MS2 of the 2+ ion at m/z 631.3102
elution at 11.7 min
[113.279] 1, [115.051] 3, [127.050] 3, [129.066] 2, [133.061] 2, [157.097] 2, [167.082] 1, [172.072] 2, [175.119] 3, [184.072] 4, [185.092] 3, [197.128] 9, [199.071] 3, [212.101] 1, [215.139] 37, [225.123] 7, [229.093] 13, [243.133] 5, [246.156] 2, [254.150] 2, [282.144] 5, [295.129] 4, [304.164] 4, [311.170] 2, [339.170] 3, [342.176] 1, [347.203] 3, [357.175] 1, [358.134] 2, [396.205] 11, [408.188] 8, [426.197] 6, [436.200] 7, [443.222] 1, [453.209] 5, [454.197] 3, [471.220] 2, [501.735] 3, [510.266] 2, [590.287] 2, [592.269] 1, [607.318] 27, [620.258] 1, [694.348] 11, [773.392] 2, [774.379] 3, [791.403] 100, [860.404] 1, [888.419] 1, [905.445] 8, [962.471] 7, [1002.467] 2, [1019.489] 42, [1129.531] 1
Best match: EIGGNPSPYTAR
Certainty: confident
Mods: none; Formula: C54H84N16O19; Theoretical neutral mass: 1260.6099 Da; Error: -3.2 ppm; Bonds covered: 10 of 11; Observed mass: 1260.606 Da; Residues the ladder does not order: E1-I2
Ions assigned: 115.051 = internal GG, 157.097 = internal PS-CO, 167.082 = internal PS-H2O, 172.072 = internal GN, 175.119 = y1, 185.092 = internal PS, 212.101 = internal NP, 215.139 = a2, 225.123 = b2-H2O, 229.093 = internal GGN, 243.133 = b2, 246.156 = y2, 282.144 = b3-H2O, 339.170 = b4-H2O, 342.176 = internal IGGN, 347.203 = y3, 357.175 = b4, 396.205 = y7^2, 443.222 = a5, 453.209 = b5-H2O, 454.197 = b5-NH3, 471.220 = b5, 501.735 = y10-NH3^2, 510.266 = y4, 590.287 = y5-NH3, 607.318 = y5, 694.348 = y6, 773.392 = y7-H2O, 774.379 = y7-NH3, 791.403 = y7, 888.419 = y8-NH3, 905.445 = y8, 962.471 = y9, 1002.467 = y10-NH3, 1019.489 = y10

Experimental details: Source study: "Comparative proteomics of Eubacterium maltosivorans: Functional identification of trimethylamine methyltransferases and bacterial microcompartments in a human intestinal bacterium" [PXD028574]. Species of origin: Eubacterium maltosivorans. Experimental condition: material: cells; medium: basal medium with 2.5 g/L peptone and 2.5 g/L yeast extract; treatment: carnitine; dose: 20 mM; time: late exponential phase. The protein sample was treated with trypsin for digestion. The spectra come from Orbitrap Exploris 480, and fragmentation was by HCD.